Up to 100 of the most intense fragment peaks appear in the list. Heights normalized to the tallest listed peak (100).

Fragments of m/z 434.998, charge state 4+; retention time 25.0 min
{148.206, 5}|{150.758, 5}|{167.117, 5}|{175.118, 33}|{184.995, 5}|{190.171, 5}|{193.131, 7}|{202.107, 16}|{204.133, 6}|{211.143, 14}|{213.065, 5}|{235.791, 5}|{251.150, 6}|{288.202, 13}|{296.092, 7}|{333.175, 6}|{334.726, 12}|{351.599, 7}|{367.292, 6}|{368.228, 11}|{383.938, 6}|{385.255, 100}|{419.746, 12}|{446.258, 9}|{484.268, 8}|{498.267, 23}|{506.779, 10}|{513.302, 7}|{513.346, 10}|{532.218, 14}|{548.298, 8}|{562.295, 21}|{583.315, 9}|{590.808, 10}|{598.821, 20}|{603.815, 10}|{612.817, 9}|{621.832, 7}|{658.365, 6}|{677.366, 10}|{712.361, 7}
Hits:
1. [Acetyl]-RVDRPSLEQTKPIR: very low, 35%
2. anything else: moderate, 65%
Measured neutral mass: 1735.963 Da
Peak annotations:
175.118  y1
193.131  y3²⁺
211.143  internal PI
288.202  y2
368.228  y3-NH3
385.255  y3
498.267  b8²⁺
513.346  y4
562.295  b9²⁺
603.815  b10-H2O²⁺
612.817  b10²⁺

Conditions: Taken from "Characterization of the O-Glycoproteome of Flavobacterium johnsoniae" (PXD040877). Biological source: Flavobacterium johnsoniae UW101. Sample conditions: strain: UW101; extract: SDS-PAGE gel bands, trypsin digest. Enzyme used for proteolysis: trypsin. The instrument used was Orbitrap Fusion Lumos.